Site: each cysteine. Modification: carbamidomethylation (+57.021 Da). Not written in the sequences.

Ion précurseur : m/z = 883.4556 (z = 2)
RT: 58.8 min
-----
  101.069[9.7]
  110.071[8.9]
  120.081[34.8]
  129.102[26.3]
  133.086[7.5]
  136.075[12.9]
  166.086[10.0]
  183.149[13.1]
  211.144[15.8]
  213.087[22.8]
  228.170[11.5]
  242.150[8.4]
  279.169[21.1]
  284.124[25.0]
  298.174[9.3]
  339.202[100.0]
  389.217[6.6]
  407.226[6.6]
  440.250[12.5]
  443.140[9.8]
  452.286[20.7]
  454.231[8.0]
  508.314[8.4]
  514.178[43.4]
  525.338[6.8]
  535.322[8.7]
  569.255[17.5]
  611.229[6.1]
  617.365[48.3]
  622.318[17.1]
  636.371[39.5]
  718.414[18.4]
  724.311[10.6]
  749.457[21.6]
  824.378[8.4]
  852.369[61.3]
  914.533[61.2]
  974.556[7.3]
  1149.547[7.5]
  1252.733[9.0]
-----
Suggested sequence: DDPDAPLQPVTPLQLF [0.99]
Modifications: none; Calculated monoisotopic mass: 1764.8934 Da; Error: +1.8 ppm; Share of listed intensity explained: 83%; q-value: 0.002; Neutral mass: 1764.897 Da; Residues the ladder does not order: D1-D4, P9-V10, P12-L13
What each peak is:
m/z 166.086: y1
m/z 279.169: y2
m/z 407.226: y3
m/z 617.365: y5
m/z 718.414: y6
m/z 914.533: y8
m/z 1252.733: y11
m/z 443.140: b4
m/z 514.178: b5
m/z 611.229: b6
m/z 724.311: b7
m/z 852.369: b8
m/z 1149.547: b11
m/z 389.217: y3-H2O
m/z 824.378: a8
m/z 183.149: int(PL-CO)
m/z 211.144: int(PL)
m/z 213.087: int(DP)
m/z 242.150: int(LQ)
m/z 284.124: int(PDA)
m/z 298.174: int(PVT)
m/z 339.202: int(PLQ)
m/z 440.250: int(TPLQ)
m/z 452.286: int(PLQL)
m/z 508.314: int(PVTPL)
m/z 535.322: int(PLQPV)
m/z 622.318: int(PDAPLQ)
m/z 636.371: int(PLQPVT)
m/z 120.081: F immonium

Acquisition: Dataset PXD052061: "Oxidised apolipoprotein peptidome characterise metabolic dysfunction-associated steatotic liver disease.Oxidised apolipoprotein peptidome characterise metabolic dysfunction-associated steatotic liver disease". The biological source of the sample is Homo sapiens. Experimental condition: material: serum. No protease step here; the peptides were measured undigested. Analysis was carried out on Q Exactive.